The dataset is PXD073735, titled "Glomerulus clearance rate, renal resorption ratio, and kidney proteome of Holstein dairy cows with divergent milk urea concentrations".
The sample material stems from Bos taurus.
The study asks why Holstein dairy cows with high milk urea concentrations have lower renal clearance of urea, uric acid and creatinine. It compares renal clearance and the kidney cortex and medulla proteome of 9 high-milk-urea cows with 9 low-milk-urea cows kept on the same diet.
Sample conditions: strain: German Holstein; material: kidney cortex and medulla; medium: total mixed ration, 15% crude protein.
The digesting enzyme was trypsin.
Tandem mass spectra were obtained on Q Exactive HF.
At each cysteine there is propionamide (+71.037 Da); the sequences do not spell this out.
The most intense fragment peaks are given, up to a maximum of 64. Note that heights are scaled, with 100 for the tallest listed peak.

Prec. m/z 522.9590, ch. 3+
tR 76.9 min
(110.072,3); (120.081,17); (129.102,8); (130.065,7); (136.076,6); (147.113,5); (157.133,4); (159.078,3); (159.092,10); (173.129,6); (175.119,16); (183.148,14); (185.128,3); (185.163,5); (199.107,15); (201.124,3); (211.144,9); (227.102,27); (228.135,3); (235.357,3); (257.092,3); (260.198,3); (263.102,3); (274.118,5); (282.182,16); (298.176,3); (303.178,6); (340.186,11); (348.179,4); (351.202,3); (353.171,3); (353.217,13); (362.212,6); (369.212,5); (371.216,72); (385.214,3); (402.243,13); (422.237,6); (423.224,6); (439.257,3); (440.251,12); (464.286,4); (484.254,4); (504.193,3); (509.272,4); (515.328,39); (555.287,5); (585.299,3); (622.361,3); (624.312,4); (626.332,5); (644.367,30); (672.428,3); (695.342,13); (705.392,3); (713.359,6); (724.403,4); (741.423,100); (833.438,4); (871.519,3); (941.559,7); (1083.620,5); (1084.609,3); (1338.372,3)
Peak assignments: {"157.133": "int. IA-CO", "159.092": "W immonium", "173.129": "int. SL-CO", "175.119": "y1", "183.148": "int. PI-CO", "185.128": "int. IA", "199.107": "int. PE-CO", "201.124": "int. SL", "211.144": "int. PI", "227.102": "int. PE", "228.135": "int. VQ", "274.118": "b2", "282.182": "int. PIA", "298.176": "int. SPI", "303.178": "y2", "340.186": "int. LPE", "353.217": "int. PIAA", "362.212": "y6-H2O^2", "369.212": "int. SPIA", "371.216": "y6^2", "385.214": "y3-NH3", "402.243": "y3", "439.257": "int. PELV", "440.251": "int. PIAAS", "484.254": "b4", "515.328": "y4", "555.287": "b5", "626.332": "b6", "644.367": "y5", "695.342": "b7-H2O", "713.359": "b7", "724.403": "y6-NH3", "741.423": "y6", "941.559": "y8", "1083.620": "y10"}
Rank 1: WSPIAASLPELVQR
ID confidence: secure
Error: -0.9 ppm; Explained intensity: 79%; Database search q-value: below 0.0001; From protein: Dynactin subunit 2 (DCTN2, Q3ZCF0); Protein's organism: Bos taurus; Observed mass: 1565.855 Da; Residues the ladder does not order: W1-S2, P3-I4